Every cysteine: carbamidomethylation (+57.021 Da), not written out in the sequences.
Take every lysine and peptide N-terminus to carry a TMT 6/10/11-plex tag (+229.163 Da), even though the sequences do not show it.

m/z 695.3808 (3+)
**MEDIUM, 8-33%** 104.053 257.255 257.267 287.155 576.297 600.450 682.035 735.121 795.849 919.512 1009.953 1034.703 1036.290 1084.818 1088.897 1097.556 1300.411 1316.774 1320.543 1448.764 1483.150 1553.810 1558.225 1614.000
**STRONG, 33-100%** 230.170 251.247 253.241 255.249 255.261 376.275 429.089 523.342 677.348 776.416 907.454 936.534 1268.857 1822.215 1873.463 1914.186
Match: VCSTVMQLGNIEFK
How sure: near certain
Modified residues: only the fixed ones; Elemental formula: C86[13C]8H156N20[15N]2O26S2; Calculated mass: 2083.1212 Da; Matched intensity: 31%; Cleavages seen: 7 of 13; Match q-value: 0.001; Protein match: Myosin, heavy chain 11a, smooth muscle (A0A3Q2CT38); Species: Cyprinodon variegatus; Stretches of unproven order: V1-S3, Q7-L8, G9-E12
Marked peaks:
104.053  imm M
230.170  cleaved tag
376.275  y1
523.342  y2
576.297  b3
677.348  b4
776.416  b5
907.454  b6
919.512  y6-NH3
936.534  y6

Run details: The analysed material came from Cyprinodon variegatus. Experimental condition: run type: fraction series; material: liver; sex: male; TMT mix: 5 ethinyl estradiol 100 ng/L pools and 5 solvent control (DMSO) pools; time: 7 days exposure. The protease here was trypsin. These spectra were measured on LTQ Orbitrap Elite.